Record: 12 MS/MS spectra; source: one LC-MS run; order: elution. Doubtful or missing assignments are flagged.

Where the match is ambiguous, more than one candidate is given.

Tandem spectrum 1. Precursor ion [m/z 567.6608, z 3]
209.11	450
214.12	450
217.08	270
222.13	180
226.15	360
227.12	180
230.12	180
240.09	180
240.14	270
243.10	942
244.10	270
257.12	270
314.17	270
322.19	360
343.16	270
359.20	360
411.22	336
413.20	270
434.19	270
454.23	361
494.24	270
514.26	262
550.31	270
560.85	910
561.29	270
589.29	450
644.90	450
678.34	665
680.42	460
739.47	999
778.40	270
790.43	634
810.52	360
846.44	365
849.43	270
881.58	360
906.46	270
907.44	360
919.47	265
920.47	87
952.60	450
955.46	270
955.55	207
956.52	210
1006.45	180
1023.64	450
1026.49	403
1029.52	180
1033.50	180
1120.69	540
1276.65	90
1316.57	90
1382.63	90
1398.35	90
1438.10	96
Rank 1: [Acetyl]-AEVAPAPAAAAPAKAPKK (90%)
Assignments: y7 (739.47), b2 (243.10), y12^2 (560.85), b7 (678.34), y12 (1120.69), y15^2 (680.42), int AAA (214.12), y14^2 (644.90), y10 (952.60), y11 (1023.64), y8 (810.52), int APA (240.14), a3 (314.17), b4 (413.20)

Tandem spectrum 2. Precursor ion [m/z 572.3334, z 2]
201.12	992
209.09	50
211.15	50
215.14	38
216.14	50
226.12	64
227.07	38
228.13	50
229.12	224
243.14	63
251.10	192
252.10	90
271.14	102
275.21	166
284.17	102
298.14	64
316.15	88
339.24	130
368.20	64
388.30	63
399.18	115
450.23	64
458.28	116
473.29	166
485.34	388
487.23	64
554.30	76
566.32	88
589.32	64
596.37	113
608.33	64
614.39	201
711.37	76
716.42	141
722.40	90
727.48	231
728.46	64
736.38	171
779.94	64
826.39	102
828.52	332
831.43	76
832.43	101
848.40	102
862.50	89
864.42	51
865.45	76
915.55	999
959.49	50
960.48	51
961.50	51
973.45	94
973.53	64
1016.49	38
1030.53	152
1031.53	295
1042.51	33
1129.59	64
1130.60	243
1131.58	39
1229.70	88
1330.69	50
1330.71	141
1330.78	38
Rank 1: DISTLEPLKK (65%); alternatively DLSTIEPLKK (30%)
These differ only by I and L, which have the same mass.
Assignments under the best match: y8 (915.55), a2 (201.12), y4 (485.34), y7 (828.52), y6 (727.48), b2 (229.12), y5 (614.39), y2 (275.21), y8^2 (458.28), y5-18 (596.37), b3 (316.15), b3-18 (298.14)

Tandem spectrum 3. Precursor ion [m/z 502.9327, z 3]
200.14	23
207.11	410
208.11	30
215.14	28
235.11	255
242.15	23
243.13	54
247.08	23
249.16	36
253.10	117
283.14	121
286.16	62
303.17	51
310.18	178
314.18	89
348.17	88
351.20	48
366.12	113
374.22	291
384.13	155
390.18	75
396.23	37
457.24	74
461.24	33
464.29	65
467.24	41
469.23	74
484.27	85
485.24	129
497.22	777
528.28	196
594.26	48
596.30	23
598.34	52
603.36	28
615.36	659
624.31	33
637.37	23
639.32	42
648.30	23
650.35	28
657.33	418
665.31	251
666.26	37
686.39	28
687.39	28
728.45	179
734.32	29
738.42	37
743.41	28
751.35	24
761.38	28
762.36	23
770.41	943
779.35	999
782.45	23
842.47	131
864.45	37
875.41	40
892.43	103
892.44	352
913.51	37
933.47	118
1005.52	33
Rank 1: HDMLPANLLQAQR (99%)
Assignments: b7 (779.35), b4 (497.22), y5 (615.36), y3 (374.22), b6 (665.31), y6 (728.45), b3 (384.13), y7 (842.47), y4-17 (485.24), int PAN (283.14), b2 (253.10), b3-18 (366.12), b8 (892.43), y4-18 (484.27), b7^2 (390.18), y5-17 (598.34), y2 (303.17), b5 (594.26), b8-17 (875.41), y8 (913.51), b9 (1005.52), a7 (751.35), int LQ (242.15), int DM (247.08), int PANLLQ (637.37)

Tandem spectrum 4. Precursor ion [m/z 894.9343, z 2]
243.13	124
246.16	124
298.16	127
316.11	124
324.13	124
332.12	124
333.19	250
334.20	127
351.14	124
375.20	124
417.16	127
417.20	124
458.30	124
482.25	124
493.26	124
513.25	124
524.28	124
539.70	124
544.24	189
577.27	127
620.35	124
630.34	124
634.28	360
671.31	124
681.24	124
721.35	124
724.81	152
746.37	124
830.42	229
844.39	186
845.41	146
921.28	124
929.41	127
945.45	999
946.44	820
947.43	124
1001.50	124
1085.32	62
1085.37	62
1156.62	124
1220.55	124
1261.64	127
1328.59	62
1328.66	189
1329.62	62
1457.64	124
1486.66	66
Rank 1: RMATEVAADPLGDEWK (90%)
Assignments: b9 (945.45), y5 (634.28), y2 (333.19), b8 (830.42), y4 (577.27), b10-17^2 (513.25), b6-17 (671.31), y12 (1329.62)

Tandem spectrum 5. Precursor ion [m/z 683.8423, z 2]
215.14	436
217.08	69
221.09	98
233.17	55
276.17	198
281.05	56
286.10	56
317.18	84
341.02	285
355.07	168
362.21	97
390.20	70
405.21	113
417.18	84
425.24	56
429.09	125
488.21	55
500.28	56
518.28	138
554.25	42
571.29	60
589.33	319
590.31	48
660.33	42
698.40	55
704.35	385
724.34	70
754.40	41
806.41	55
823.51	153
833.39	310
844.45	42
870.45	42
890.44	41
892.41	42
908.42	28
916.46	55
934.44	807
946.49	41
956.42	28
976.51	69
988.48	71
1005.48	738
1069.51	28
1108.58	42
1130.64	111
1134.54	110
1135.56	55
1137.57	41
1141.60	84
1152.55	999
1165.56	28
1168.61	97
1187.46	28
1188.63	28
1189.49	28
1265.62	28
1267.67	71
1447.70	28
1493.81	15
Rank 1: TLFATEDALETR (99%)
Assignments: y10 (1152.55), y8 (934.44), y9 (1005.48), b2 (215.14), y6 (704.35), y5 (589.33), y7 (833.39), y2 (276.17), y3 (405.21), y10-18 (1134.54), b3 (362.21), y4-18 (500.28), y11 (1265.62)

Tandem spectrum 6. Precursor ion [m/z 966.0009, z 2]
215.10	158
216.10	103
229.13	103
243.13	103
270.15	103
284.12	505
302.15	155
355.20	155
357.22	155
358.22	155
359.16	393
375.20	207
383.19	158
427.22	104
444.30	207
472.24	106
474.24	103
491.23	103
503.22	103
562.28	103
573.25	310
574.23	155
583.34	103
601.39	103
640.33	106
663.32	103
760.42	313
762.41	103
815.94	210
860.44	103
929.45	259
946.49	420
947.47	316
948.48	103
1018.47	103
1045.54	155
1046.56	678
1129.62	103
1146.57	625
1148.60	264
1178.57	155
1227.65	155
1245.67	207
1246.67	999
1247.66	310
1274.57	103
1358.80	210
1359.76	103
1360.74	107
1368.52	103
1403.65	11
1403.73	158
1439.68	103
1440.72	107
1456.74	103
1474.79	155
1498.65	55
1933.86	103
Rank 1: DVSVGDIVTVGEC[Carbamidomethyl]RPLSK (90%)
Assignments: b3-18 (284.12), y8 (946.49), int SVGD (359.16), y6 (760.42), b6 (573.25), y8-17 (929.45), y11 (1245.67), b2 (215.10), b4-18 (383.19), y9 (1045.54), y11-18 (1227.65), y13-17 (1456.74)

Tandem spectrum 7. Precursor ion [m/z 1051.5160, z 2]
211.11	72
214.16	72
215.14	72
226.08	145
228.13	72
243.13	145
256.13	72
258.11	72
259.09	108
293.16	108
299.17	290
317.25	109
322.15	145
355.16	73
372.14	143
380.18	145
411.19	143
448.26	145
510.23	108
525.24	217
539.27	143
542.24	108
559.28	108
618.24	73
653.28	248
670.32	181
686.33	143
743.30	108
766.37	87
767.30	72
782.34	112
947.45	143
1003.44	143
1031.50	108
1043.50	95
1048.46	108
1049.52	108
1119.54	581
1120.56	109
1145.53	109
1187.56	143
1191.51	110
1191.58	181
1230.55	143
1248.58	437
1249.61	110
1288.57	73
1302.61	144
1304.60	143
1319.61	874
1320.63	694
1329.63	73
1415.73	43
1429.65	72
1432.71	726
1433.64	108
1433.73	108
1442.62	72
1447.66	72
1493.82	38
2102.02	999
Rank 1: ANLENQIAEAEERGEMAVK (90%)
Assignments: y12 (1319.61), y13 (1432.71), y10 (1119.54), y11 (1248.58), b3 (299.17), b6-17 (653.28), b5-17 (525.24), b6 (670.32), y4 (448.26), y12-17 (1302.61), b4-17 (411.19), y11-18 (1230.55), y5-18 (559.28), y9-17 (1031.50), b7-17 (766.37)

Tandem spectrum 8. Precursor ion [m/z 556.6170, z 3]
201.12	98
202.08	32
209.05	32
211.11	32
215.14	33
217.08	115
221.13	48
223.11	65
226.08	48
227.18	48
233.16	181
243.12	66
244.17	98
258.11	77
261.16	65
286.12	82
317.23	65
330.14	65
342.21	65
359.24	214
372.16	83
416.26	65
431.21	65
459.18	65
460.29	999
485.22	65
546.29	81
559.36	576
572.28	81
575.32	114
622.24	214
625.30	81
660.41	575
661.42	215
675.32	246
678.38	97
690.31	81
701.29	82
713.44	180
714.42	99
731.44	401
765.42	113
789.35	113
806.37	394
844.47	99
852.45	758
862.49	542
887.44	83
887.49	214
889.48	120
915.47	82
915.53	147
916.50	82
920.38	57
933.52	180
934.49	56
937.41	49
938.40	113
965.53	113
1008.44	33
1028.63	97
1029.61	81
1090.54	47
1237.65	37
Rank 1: YSNQEIAMATVTALR (99%)
Assignments: y4 (460.29), y5 (559.36), y6 (660.41), y8 (862.49), y7 (731.44), b7 (806.37), y3 (359.24), b5 (622.24), y7-18 (713.44), y9 (933.52), b7-17 (789.35), y8-18 (844.47), y7-17 (714.42), int TV (201.12), y9-17 (916.50), int SNQE (459.18), a2 (223.11), y3-17 (342.21), b8-17 (920.38), b8 (937.41), b9 (1008.44), int SN (202.08)

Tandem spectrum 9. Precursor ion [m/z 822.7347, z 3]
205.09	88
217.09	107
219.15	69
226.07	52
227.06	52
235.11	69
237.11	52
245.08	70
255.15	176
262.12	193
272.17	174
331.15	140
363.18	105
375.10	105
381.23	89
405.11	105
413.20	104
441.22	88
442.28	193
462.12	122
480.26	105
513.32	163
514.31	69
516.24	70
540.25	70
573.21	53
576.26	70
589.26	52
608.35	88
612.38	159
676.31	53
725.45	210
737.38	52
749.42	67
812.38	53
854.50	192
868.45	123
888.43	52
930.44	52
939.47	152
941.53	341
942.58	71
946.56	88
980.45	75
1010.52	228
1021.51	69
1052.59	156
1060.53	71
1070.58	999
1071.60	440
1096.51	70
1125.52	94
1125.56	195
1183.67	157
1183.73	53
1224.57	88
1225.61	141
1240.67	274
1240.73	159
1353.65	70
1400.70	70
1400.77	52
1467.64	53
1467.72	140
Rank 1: GFGFVTYAGVNEVDAAMEARPHK (90%)
Assignments: y9 (1010.52), y10 (1125.56), b3 (262.12), y8 (939.47), y13 (1467.72), y7 (868.45), b12-18 (1224.57), b11-17 (1096.51), y12 (1353.65)

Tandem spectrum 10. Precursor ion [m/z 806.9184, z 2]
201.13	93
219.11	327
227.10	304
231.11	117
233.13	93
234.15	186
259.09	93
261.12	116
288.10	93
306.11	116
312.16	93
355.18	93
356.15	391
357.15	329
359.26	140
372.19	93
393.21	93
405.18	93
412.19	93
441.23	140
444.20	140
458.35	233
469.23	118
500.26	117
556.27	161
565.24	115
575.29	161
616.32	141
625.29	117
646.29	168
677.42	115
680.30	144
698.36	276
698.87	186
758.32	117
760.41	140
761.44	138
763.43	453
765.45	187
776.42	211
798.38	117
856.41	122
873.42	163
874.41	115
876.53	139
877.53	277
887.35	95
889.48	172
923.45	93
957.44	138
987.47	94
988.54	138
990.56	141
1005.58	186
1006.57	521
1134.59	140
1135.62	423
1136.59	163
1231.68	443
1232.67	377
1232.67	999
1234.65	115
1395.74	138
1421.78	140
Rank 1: AFYPEEISSMVLVK (99%)
Assignments: y7 (763.43), y11 (1231.68), b2 (219.11), y9 (1005.58), y11^2 (616.32), y10 (1134.59), y3 (359.26), y8 (876.53), y9-17 (988.54)

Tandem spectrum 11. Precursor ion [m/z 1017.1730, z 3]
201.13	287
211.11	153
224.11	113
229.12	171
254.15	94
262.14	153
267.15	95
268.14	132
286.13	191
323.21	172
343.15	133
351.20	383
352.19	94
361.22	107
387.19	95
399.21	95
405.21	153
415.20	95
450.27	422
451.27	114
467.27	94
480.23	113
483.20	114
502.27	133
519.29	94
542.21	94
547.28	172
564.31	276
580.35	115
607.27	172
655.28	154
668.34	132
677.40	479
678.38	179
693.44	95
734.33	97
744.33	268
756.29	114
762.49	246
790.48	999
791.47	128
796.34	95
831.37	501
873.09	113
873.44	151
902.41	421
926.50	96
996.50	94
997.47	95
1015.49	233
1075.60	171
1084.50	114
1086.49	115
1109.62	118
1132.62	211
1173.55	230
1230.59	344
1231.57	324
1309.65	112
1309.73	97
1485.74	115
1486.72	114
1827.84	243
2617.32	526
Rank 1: EVGFPPGVVNILPGMGPSAGSAIASHMDVDK (90%)
Assignments: y27 (2617.32), y7 (831.37), int PPGVV (450.27), y8 (902.41), int PPGV (351.20), y12 (1230.59), a2 (201.13), y6 (744.33), y19 (1827.84), y9 (1015.49), y11 (1173.55), y5 (607.27), b2 (229.12), y2 (262.14), b2-18 (211.11), int PGMG (343.15), b11 (1109.62), int PGVVNI (580.35), int HMDV (483.20), b4-18 (415.20), y9-18 (997.47), b10 (996.50), int PGV (254.15)

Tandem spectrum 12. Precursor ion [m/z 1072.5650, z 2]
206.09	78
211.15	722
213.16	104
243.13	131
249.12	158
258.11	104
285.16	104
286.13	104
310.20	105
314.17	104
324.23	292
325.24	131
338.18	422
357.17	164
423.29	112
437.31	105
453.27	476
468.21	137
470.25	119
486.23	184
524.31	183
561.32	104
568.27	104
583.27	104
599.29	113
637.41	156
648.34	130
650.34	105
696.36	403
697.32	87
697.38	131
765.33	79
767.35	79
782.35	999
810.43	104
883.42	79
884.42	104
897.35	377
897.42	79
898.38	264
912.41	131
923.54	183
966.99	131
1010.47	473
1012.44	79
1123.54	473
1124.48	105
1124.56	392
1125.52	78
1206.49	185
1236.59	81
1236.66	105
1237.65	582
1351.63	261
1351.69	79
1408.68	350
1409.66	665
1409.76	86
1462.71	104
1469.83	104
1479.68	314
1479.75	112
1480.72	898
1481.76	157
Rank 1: LVPLLEAGDIIIDGGNSEYR (90%)
Assignments: y7 (782.35), y10 (1123.54), y9 (1010.47), y2 (338.18), y8 (897.35), y13 (1408.68), y14 (1479.68), int PLL (324.23), y12 (1351.63), int AGDI (357.17), b4 (423.29), b2 (213.16), int EAG (258.11), y14-17 (1462.71), y11 (1236.59), y7-17 (765.33)

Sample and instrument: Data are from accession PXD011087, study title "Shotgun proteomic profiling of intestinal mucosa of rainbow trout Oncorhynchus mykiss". The sample originates from Oncorhynchus mykiss. Posterior intestinal mucosa scraped, pooled from 3 fish, lysed in urea/thiourea/CHAPS buffer, FASP digestion with trypsin/Lys-C, iRT peptides spiked; microflow C18 LC on TripleTOF 5600+, information-dependent acquisition (Top-40) for library, SWATH for quantification. The sample: material: posterior intestinal mucosa; treatment: Yersinia ruckeri biotype 2 (A7959-11) bath exposure; time: 3 days post exposure; extract: FASP tryptic digest. Protease for the digest: trypsin. Note that the instrument was TripleTOF 5600.